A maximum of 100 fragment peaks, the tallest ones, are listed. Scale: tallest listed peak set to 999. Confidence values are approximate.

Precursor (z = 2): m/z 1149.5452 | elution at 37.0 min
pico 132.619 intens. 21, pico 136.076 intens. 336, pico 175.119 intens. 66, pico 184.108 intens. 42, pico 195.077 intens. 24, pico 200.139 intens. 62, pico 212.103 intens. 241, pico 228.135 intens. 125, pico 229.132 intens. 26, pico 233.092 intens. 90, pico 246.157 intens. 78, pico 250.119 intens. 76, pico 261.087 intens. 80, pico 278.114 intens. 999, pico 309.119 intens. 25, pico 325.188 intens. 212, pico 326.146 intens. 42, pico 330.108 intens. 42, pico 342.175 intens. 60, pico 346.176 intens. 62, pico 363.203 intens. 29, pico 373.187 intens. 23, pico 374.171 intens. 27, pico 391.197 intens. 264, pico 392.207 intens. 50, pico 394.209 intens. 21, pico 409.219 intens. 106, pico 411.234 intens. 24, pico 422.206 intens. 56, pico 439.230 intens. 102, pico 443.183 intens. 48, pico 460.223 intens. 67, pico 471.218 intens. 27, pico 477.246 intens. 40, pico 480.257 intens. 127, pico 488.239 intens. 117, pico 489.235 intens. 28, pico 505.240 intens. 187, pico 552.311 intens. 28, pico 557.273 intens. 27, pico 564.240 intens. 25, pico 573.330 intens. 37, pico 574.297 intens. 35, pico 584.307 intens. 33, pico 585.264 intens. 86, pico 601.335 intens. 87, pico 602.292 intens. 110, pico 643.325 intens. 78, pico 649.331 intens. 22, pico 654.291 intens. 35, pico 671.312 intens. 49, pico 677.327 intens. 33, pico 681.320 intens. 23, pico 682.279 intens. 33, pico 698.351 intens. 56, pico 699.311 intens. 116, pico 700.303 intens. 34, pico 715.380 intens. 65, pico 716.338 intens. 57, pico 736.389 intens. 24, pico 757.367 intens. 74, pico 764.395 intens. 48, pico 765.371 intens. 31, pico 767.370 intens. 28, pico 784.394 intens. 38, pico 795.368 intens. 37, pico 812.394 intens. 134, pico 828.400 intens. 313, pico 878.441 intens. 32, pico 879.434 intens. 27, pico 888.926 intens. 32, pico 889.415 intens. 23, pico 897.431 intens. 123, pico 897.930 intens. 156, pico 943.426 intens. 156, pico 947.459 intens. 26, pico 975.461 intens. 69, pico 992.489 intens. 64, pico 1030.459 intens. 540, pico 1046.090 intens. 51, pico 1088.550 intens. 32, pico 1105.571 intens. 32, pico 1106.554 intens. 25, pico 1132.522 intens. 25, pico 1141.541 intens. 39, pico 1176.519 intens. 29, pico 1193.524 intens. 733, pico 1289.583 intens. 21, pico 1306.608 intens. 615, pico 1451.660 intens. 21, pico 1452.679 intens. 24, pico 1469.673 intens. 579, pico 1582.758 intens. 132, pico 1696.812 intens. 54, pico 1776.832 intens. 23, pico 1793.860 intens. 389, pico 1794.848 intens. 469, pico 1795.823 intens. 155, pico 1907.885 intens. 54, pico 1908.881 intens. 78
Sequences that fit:
* YNINPNLYLYSDANYAYAR, probability 99%
Formula: C106H148N26O32
Calculated mass: 2297.0753 Da
Explained intensity: 79%
Bonds covered: 17 of 18
From protein: TonB-dependent receptor (Celly_3126, F0RDY8)
Neutral mass: 2297.076 Da
Order not shown by the fragments: Y1-N2
Peak assignments: 136.076 [imm Y] | 175.119 [y1] | 184.108 [int NP-28] | 200.139 [int NI-28] | 212.103 [int NP] | 228.135 [int NI] | 229.132 [y2-17] | 246.157 [y2] | 250.119 [a2] | 261.087 [b2-17] | 278.114 [b2] | 325.188 [int INP] | 326.146 [int NPN] | 342.175 [int NIN] | 363.203 [a3] | 373.187 [b3-18] | 374.171 [b3-17] | 391.197 [b3] | 409.219 [y3] | 439.230 [int NINP] | 477.246 [a4] | 480.257 [y4] | 505.240 [b4] | 574.297 [a5] | 585.264 [b5-17] | 601.335 [int PNLYL] | 602.292 [b5] | 643.325 [y5] | 699.311 [b6-17] | 716.338 [b6] | 757.367 [y6] | 764.395 [int PNLYLY] | 812.394 [b7-17] | 828.400 [y7] | 888.926 [y15-17^2] | 897.431 [y15^2] | 897.930 [y15^2 M+1] | 943.426 [y8] | 975.461 [b8-17] | 992.489 [b8] | 1030.459 [y9] | 1088.550 [b9-17] | 1105.571 [b9] | 1193.524 [y10] | 1289.583 [y11-17] | 1306.608 [y11] | 1451.660 [y12-18] | 1452.679 [b12-18] | 1469.673 [y12] | 1582.758 [y13] | 1696.812 [y14] | 1776.832 [y15-17] | 1793.860 [y15] | 1907.885 [y16] | 1908.881 [y16 M+1]

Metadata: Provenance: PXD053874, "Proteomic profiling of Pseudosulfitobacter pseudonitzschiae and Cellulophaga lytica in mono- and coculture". The study covers Cellulophaga lytica and Pseudosulfitobacter pseudonitzschiae. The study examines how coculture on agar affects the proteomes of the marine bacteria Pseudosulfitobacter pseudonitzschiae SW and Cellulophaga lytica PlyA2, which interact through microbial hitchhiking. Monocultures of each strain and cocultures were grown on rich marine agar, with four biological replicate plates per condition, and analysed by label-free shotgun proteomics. The sample: material: cells from agar colonies; medium: RMAR agar (1.2% agar). Digestion was done with trypsin. MS2 spectra: HCD, acquired on Orbitrap Exploris 480.